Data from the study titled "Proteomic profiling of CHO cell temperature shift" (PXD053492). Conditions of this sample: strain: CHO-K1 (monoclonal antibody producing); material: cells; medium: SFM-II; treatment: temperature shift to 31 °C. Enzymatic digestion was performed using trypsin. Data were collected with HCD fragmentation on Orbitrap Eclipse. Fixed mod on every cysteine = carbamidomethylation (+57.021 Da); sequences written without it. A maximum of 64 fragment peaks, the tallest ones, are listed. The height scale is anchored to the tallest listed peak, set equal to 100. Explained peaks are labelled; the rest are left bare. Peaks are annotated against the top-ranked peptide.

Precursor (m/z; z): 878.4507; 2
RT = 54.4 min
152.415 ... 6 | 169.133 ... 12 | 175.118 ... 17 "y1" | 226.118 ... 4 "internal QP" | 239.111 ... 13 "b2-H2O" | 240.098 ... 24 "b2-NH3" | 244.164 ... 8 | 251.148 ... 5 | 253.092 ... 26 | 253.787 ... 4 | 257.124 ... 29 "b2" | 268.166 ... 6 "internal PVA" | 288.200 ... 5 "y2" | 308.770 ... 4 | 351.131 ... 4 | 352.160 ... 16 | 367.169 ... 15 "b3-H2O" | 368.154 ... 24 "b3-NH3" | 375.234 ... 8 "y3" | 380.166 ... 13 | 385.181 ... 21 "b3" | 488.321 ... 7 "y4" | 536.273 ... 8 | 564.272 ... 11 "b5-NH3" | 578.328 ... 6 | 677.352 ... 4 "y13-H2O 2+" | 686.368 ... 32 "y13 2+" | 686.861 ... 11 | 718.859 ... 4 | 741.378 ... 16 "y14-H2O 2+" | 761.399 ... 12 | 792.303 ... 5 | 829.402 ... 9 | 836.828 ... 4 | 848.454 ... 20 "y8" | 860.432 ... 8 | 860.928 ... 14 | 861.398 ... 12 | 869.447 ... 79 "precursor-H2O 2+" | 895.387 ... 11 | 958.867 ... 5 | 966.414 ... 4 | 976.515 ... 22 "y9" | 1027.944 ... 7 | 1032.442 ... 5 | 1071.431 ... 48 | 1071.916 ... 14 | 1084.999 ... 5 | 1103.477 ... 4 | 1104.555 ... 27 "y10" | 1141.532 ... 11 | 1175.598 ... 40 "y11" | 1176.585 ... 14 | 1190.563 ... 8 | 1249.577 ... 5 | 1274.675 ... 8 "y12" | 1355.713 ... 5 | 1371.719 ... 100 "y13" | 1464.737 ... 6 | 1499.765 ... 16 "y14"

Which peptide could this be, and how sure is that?
QQQPVAQQSGSELSLR
Chance of being right: 0.99

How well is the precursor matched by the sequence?
The m/z calculates to 878.4528, so the error is -2.4 ppm.

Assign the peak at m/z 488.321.
The annotation at m/z 488.321 is y4, which stands for the last 4 residues (LSLR), charge 1+.